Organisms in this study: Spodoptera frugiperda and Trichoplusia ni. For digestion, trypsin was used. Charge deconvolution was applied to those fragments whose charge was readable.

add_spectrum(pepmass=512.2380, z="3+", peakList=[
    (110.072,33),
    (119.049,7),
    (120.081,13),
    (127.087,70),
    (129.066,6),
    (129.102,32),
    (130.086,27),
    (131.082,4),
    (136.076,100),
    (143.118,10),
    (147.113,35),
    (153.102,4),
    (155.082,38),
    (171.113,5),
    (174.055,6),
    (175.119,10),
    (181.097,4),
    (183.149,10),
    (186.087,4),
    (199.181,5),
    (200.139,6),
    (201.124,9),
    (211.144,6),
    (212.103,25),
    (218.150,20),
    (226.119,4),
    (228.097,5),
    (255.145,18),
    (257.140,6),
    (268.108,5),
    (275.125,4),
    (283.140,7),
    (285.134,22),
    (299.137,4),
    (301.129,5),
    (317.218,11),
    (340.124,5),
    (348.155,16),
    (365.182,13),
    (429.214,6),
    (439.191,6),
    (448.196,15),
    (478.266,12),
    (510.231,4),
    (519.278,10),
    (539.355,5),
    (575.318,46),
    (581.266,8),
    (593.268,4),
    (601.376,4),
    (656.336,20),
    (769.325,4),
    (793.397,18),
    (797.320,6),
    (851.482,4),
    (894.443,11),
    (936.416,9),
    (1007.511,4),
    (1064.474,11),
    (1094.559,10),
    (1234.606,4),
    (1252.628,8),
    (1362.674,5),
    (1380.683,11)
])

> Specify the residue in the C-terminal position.
That is lysine (K).

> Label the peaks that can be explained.
y1	147.113
y2	365.182
y3	478.266
y4	575.318
b2	285.134
b3	448.196
b6	797.320
y1-H2O	129.102
y1-NH3	130.086
y2-NH3	348.155
a2	257.140
a6	769.325
internal PLW[Dioxidation]	429.214
imm(H)	110.072
imm(F)	120.081
imm(Y)	136.076

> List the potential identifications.
FHYYEGYPLW[Dioxidation]K
Confidence in the match: high, 90%

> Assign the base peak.
That peak, m/z 136.076, is imm(Y): the immonium ion of tyrosine.

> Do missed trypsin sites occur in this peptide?
None.